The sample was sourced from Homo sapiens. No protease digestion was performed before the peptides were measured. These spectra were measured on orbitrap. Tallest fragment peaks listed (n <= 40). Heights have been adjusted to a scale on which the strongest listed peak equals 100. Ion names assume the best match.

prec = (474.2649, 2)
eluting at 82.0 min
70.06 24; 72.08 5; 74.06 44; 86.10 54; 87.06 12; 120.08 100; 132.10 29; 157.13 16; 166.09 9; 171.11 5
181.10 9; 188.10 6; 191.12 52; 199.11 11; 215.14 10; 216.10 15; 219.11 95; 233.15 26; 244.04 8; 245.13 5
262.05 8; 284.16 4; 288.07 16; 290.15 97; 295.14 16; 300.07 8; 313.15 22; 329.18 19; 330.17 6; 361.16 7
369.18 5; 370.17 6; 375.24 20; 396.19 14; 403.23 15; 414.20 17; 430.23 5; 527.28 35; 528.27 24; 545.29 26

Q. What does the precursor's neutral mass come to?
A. Neutral mass: 946.515 Da; formula: (m/z − 1.00728) × 2.

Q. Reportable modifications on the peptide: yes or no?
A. Nope.

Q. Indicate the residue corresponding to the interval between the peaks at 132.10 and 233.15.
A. Gap of 101.05 observed, consistent with residue mass 101.05 for threonine (T).

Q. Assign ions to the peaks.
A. 132.10: y1, 233.15: y2, 545.29: y5, 219.11: b2, 290.15: b3, 403.23: b4, 215.14: y2-H2O, 329.18: y3-H2O, 330.17: y3-NH3, 430.23: y4-H2O, 527.28: y5-H2O, 528.27: y5-NH3, 191.12: a2, 375.24: a4, 171.11: PT-CO internal, 181.10: PT-H2O internal, 188.10: TN-CO internal, 199.11: PT internal, 216.10: TN internal, 295.14: PTN-H2O internal, 313.15: PTN internal, 414.20: PTNT internal, 70.06: imm. P, 74.06: imm. T, 86.10: imm. L/I, 87.06: imm. N, 120.08: imm. F

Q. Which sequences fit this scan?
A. FAAIPTNTL
Reliability: 0.99

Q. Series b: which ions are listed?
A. b2, b3 and b4.

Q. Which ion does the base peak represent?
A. The annotation at m/z 120.08 is imm. F, which stands for the immonium ion of phenylalanine.